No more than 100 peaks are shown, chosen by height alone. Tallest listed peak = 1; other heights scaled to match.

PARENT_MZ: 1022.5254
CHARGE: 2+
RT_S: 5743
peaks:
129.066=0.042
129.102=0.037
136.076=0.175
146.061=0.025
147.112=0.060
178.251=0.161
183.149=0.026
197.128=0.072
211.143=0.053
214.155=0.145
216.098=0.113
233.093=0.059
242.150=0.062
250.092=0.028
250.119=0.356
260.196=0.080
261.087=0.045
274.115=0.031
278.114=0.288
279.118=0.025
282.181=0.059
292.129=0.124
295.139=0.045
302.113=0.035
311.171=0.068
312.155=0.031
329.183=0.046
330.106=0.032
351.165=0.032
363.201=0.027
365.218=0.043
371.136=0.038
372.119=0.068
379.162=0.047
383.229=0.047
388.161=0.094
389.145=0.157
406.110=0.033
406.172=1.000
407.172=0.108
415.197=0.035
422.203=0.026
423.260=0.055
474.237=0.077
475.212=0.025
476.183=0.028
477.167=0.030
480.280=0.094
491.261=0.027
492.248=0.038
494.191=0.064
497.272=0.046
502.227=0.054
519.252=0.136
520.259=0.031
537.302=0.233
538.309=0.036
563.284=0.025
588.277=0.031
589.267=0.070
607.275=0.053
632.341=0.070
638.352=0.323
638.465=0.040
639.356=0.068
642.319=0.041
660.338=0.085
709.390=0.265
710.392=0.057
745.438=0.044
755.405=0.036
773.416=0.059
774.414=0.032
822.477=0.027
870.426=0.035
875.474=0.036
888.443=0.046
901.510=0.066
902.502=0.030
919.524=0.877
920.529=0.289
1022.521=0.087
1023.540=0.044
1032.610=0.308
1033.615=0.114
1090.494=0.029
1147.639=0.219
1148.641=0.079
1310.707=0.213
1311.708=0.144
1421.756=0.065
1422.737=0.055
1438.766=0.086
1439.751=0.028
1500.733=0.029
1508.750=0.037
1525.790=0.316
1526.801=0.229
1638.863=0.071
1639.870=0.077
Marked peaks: 129.102 (y1-H2O), 136.076 (immonium Y), 147.112 (y1), 183.149 (internal LP-CO), 211.143 (internal LP), 214.155 (internal QI-CO), 216.098 (internal SQ), 242.150 (internal QI), 250.119 (a2), 260.196 (y2), 261.087 (b2-NH3), 278.114 (b2), 279.118 (b2 isotope), 282.181 (internal PLA), 292.129 (internal YQ), 311.171 (internal QIS-H2O), 329.183 (internal QIS), 379.162 (internal SQY), 383.229 (internal PLAT), 388.161 (b3-H2O), 389.145 (b3-NH3), 406.172 (b3), 407.172 (b3 isotope), 423.260 (y3), 480.280 (y4), 491.261 (a4), 492.248 (internal YQIS), 494.191 (internal SQYD), 497.272 (internal PLATGG), 502.227 (b4-NH3), 519.252 (b4), 520.259 (b4 isotope), 537.302 (y5), 538.309 (y5 isotope), 588.277 (b5-H2O), 589.267 (b5-NH3), 638.352 (y6), 639.356 (y6 isotope), 709.390 (y7), 710.392 (y7 isotope), 822.477 (y8), 901.510 (y9-H2O), 902.502 (y9-NH3), 919.524 (y9), 920.529 (y9 isotope), 1022.521 (precursor(2+)), 1032.610 (y10), 1033.615 (y10 isotope), 1147.639 (y11), 1148.641 (y11 isotope), 1310.707 (y12), 1311.708 (y12 isotope), 1438.766 (y13), 1508.750 (y14-NH3), 1525.790 (y14), 1526.801 (y14 isotope), 1638.863 (y15), 1639.870 (y15 isotope)
Peptide matches:
- NYQISQYDLPLATGGYLK [0.99]
Elemental formula: C94H142N22O29
Theoretical neutral mass: 2043.0313 Da
Matched intensity: 81%
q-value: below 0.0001
Observed mass: 2043.036 Da
Residues whose order the peaks leave open: N1-Y2

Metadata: The sample derives from Moorella thermoacetica ATCC 39073. Recorded for this sample: strain: ATCC 39073. Peptides were produced with trypsin as the protease. Precursors were fragmented using HCD; instrument: Orbitrap Fusion Lumos.